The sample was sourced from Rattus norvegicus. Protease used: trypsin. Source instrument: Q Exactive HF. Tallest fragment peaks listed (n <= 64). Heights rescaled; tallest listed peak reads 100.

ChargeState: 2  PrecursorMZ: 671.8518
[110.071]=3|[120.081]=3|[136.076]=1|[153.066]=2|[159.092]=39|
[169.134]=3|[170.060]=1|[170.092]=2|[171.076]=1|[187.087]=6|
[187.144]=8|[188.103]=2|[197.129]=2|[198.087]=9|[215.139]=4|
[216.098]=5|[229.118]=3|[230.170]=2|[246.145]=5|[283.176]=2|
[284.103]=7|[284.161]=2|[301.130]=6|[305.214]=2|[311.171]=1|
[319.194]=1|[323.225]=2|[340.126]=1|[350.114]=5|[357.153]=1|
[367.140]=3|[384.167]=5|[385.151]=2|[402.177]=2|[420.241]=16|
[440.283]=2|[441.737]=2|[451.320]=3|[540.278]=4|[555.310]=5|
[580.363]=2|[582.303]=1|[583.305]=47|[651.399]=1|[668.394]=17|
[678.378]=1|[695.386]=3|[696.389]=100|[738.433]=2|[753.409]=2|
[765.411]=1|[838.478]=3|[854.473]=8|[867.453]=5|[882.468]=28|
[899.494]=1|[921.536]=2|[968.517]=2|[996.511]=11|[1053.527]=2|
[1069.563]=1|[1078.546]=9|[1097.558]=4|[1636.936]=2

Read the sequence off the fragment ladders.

Precursor m/z 671.8518 at 2+ works out to 1341.689 Da neutral mass.

Start at 1.007 (a proton) and follow the b series from the N-terminus:
b1 420.241: +419.234 = D with the terminal +304.21
b2 583.305: +163.064 = Y
b3 696.389: +113.084 = L/I
b4 882.468: +186.079 = W
b5 996.511: +114.043 = N
b6 1097.558: +101.047 = T
Subtract the last b ion from the whole peptide (MH+, less water): 227.13 = a gap that fits A + R, or L/I + N, or Q + V (order open)

Sequence with mass gaps: (tmtpro)-DYLWNT[227.13 Da]. Read L as L or I.

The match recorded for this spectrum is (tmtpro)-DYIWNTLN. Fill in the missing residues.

227.13 Da is LN, whose residues add up to 227.127.
Total: 1341.689 Da calculated, 1341.689 Da from the precursor.

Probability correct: 98%
Fragment ions:
- 696.389: b3
- 583.305: b2
- 159.092: immonium W
- 882.468: b4
- 668.394: a3
- 420.241: b1
- 996.511: b5
- 198.087: int. NT-H2O
- 854.473: a4
- 187.144: int. TL-CO
- 301.130: int. WN
- 384.167: int. WNT-H2O
- 246.145: y2
- 555.310: a2
- 216.098: int. NT
- 215.139: int. TL
- 1097.558: b6
- 229.118: y2-NH3
- 188.103: int. NT-CO
- 197.129: int. TL-H2O
- 402.177: int. WNT
- 968.517: a5
- 305.214: cleaved tag
- 678.378: b3-H2O
- 136.076: immonium Y
- 1069.563: a6